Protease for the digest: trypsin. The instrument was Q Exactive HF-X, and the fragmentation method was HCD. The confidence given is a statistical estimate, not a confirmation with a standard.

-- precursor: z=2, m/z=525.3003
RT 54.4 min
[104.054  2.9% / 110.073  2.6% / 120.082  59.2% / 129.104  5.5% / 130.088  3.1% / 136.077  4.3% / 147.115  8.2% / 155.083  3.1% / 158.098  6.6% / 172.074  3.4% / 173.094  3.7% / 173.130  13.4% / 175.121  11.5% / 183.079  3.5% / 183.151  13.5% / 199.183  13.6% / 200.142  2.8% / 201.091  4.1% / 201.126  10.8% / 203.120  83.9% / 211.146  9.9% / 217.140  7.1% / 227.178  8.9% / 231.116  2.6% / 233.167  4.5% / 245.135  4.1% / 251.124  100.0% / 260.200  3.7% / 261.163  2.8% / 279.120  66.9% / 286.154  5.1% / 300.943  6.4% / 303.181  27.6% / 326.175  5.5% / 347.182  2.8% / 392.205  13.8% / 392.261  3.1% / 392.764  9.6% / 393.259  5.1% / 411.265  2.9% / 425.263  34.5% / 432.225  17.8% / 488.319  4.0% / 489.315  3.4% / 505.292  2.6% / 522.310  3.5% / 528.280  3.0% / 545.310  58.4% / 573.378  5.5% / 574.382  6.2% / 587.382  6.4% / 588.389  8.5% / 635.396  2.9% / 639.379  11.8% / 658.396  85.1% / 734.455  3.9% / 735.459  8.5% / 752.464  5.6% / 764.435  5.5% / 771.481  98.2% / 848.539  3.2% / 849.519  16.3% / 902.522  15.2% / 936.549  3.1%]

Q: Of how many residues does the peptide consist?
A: 8 amino acid residues.

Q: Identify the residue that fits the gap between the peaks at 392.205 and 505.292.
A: A gap of 113.087 fits leucine or isoleucine (L/I), residue mass 113.084.

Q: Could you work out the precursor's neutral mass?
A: Mass (neutral) 1048.586 Da, computed as (m/z − 1.00728) × 2.

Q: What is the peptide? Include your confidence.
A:
- FMILLEQR: 99%

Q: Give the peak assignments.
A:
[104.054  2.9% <imm(M)> / 110.073  2.6% <?> / 120.082  59.2% <imm(F)> / 129.104  5.5% <?> / 130.088  3.1% <?> / 136.077  4.3% <?> / 147.115  8.2% <?> / 155.083  3.1% <?> / 158.098  6.6% <?> / 172.074  3.4% <?> / 173.094  3.7% <?> / 173.130  13.4% <?> / 175.121  11.5% <y1> / 183.079  3.5% <?> / 183.151  13.5% <?> / 199.183  13.6% <internal IL-28> / 200.142  2.8% <?> / 201.091  4.1% <?> / 201.126  10.8% <?> / 203.120  83.9% <?> / 211.146  9.9% <?> / 217.140  7.1% <internal MI-28> / 227.178  8.9% <internal IL> / 231.116  2.6% <?> / 233.167  4.5% <?> / 245.135  4.1% <internal MI> / 251.124  100.0% <a2> / 260.200  3.7% <?> / 261.163  2.8% <?> / 279.120  66.9% <b2> / 286.154  5.1% <y2-17> / 300.943  6.4% <?> / 303.181  27.6% <y2> / 326.175  5.5% <?> / 347.182  2.8% <?> / 392.205  13.8% <b3> / 392.261  3.1% <?> / 392.764  9.6% <?> / 393.259  5.1% <?> / 411.265  2.9% <?> / 425.263  34.5% <?> / 432.225  17.8% <y3> / 488.319  4.0% <?> / 489.315  3.4% <?> / 505.292  2.6% <b4> / 522.310  3.5% <?> / 528.280  3.0% <y4-17> / 545.310  58.4% <y4> / 573.378  5.5% <?> / 574.382  6.2% <?> / 587.382  6.4% <?> / 588.389  8.5% <?> / 635.396  2.9% <?> / 639.379  11.8% <?> / 658.396  85.1% <y5> / 734.455  3.9% <?> / 735.459  8.5% <?> / 752.464  5.6% <?> / 764.435  5.5% <?> / 771.481  98.2% <y6> / 848.539  3.2% <?> / 849.519  16.3% <?> / 902.522  15.2% <y7> / 936.549  3.1% <?>]

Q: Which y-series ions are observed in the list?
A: y1, y2, y3, y4, y5, y6 and y7.

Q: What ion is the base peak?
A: The signal at m/z 251.124 is annotated a2: the first 2 residues (FM), charge 1+, minus CO.

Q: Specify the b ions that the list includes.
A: b2, b3 and b4.